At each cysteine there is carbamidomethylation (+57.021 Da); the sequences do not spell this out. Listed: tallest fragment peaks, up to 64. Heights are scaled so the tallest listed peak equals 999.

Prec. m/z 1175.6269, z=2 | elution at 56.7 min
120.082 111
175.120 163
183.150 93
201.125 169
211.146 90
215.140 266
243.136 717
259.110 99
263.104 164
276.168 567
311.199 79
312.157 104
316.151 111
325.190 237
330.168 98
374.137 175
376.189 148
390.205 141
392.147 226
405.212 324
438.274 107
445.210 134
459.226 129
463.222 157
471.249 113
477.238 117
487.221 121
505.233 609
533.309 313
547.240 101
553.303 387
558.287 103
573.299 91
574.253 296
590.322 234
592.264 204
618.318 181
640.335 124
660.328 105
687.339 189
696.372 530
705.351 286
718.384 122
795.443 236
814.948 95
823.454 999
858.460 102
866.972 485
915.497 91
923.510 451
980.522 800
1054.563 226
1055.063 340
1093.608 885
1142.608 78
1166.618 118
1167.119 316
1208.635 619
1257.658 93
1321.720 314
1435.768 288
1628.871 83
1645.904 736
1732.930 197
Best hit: LEFDLSPLNLDIGQVYKETR (0.99)
Mods: none | Calculated monoisotopic mass: 2349.2216 Da | Share of listed intensity explained: 89% | Backbone bonds with an ion: 17 of 19 | From protein: L-aminoadipate-semialdehyde dehydrogenase-phosphopantetheinyl transferase (AASDHPPT, Q9NRN7) | Measured neutral mass: 2349.239 Da
Fragment ions: y14^2+ 823.454 | y9 1093.608 | y8 980.522 | y14 1645.904 | b2 243.136 | y10 1208.635 | b4 505.233 | y2 276.168 | y5 696.372 | y15^2+ 866.972 | y7 923.510 | internal PLNLD 553.303 | y18^2+ isotope 1055.063 | y3 405.212 | p-NH3^2+ 1167.119 | y11 1321.720 | y4 533.309 | y12 1435.768 | b6 705.351 | a2 215.140 | internal PLN 325.190 | y6 795.443 | a5 590.322 | y18^2+ 1054.563 | internal EFD 392.147 | y15 1732.930 | b6-H2O 687.339 | b5 618.318 | internal EFD-H2O 374.137 | internal LS 201.125 | internal FD 263.104 | y1 175.120 | internal FDLS 463.222 | internal FDL 376.189 | b3 390.205 | y12^2+ 718.384 | b4-H2O 487.221 | p-H2O^2+ 1166.618 | a4 477.238 | immonium F 120.082 | internal DLS 316.151 | internal PLNL 438.274 | y15-NH3^2+ 858.460 | y14-NH3^2+ 814.948 | internal PL-CO 183.150 | b8 915.497 | internal PL 211.146 | y14-NH3 1628.871 | b10 1142.608

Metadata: Source species: Homo sapiens. Proteins were proteolysed with trypsin. Peptides were fragmented with HCD.